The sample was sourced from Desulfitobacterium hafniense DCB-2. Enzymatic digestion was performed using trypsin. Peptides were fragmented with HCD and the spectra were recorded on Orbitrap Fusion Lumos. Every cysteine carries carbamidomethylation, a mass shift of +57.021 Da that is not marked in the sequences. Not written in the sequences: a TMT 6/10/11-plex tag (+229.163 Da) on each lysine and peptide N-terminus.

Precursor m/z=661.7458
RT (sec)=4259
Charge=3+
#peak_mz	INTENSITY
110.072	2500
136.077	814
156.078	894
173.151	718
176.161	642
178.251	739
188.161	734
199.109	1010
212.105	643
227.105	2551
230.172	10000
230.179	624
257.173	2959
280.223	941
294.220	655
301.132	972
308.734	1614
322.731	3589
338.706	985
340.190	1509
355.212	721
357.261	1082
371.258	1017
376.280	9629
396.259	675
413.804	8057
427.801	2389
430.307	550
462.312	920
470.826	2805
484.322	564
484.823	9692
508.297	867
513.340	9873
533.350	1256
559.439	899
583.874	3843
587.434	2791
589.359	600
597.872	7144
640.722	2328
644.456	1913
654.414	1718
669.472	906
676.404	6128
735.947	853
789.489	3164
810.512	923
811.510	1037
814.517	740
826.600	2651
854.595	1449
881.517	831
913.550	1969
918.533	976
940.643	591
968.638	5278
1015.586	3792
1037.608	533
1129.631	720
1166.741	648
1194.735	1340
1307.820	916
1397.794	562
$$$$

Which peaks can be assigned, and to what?
m/z 376.28: y1+
m/z 513.34: y2+
m/z 257.17: y2++
m/z 676.40: y3+
m/z 338.71: y3++
m/z 789.49: y4+
m/z 918.53: y5+
m/z 1015.59: y6+
m/z 508.30: y6++
m/z 1129.63: y7+
m/z 587.43: b1+
m/z 294.22: b1++
m/z 644.46: b2+
m/z 322.73: b2++
m/z 371.26: b3++
m/z 854.60: b4+
m/z 427.80: b4++
m/z 968.64: b5+
m/z 484.82: b5++
m/z 533.35: b6++
m/z 1194.74: b7+
m/z 597.87: b7++
m/z 1307.82: b8+
m/z 654.41: b8++
m/z 735.95: b9++
m/z 589.36: b7-NH3++
m/z 559.44: a1+
m/z 826.60: a4+
m/z 940.64: a5+
m/z 1166.74: a7+
m/z 199.11: int PE-CO
m/z 212.11: int NP
m/z 227.11: int PE
m/z 301.13: int YH
m/z 340.19: int PEL
m/z 110.07: H immonium
m/z 136.08: Y immonium
m/z 230.17: intact tag

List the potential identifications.
KGPINPELYHK - 99%

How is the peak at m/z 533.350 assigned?
The m/z 533.350 peak is b6++, meaning the first 6 residues (KGPINP), charge 2+.

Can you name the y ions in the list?
y1, y2, y3, y4, y5, y6 and y7.

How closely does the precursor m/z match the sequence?
A theoretical m/z of 661.7380 puts the error at +11.8 ppm.

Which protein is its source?
Citrate synthase (Dhaf_0903, B8FY79), residues 24 to 34.